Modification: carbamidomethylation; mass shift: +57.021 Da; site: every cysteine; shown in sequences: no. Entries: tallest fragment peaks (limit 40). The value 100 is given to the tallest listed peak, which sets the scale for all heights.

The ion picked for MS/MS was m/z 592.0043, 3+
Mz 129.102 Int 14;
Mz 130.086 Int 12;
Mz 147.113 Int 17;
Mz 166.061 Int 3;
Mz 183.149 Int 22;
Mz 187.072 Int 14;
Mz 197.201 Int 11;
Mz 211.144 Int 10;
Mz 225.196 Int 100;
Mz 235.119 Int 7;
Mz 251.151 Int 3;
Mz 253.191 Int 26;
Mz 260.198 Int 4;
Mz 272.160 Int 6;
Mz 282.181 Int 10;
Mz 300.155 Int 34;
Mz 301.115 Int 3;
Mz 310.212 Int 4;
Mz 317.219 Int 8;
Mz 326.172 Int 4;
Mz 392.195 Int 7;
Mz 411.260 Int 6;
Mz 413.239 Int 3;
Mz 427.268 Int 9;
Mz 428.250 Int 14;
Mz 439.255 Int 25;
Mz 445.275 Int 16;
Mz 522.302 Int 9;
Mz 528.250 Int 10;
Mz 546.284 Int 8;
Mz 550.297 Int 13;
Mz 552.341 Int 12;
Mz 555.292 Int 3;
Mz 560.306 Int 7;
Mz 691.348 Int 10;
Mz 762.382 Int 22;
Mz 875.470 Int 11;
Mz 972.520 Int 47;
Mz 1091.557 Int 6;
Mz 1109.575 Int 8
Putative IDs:
1) [+26.0157]-IIGELIHPIAMDQGLK [90%]
PTMs: an acetaldehyde adduct on the N-terminus
Mass error: +2.9 ppm
Intensity explained: 90%
Bond coverage: 14 of 15
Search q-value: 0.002
Protein: Elongation factor Tu (tuf, Q73PN3)
Protein's organism: Treponema denticola
Order taken from the database: I1-I2
Peaks accounted for:
m/z 147.113: y1
m/z 260.198: y2
m/z 317.219: y3
m/z 445.275: y4
m/z 560.306: y5
m/z 691.348: y6
m/z 762.382: y7
m/z 875.470: y8
m/z 972.520: y9
m/z 1109.575: y10
m/z 555.292: y10^2
m/z 253.191: b2
m/z 310.212: b3
m/z 439.255: b4
m/z 552.341: b5
m/z 129.102: y1-H2O
m/z 130.086: y1-NH3
m/z 427.268: y4-H2O
m/z 428.250: y4-NH3
m/z 1091.557: y10-H2O
m/z 546.284: y10-H2O^2
m/z 225.196: a2
m/z 411.260: a4
m/z 183.149: PI-CO internal
m/z 187.072: GE internal
m/z 211.144: PI internal
m/z 235.119: HP internal
m/z 251.151: IH internal
m/z 282.181: PIA internal
m/z 300.155: IGE internal
m/z 301.115: DQG internal
m/z 413.239: IGEL internal
m/z 528.250: PIAMD internal

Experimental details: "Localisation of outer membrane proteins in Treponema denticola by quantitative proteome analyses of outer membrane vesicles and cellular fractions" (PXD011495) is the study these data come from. The sample material stems from Treponema denticola ATCC 35405. Recorded for this sample: strain: ATCC 35405. Proteins were digested with trypsin. Measured on Q Exactive (HCD).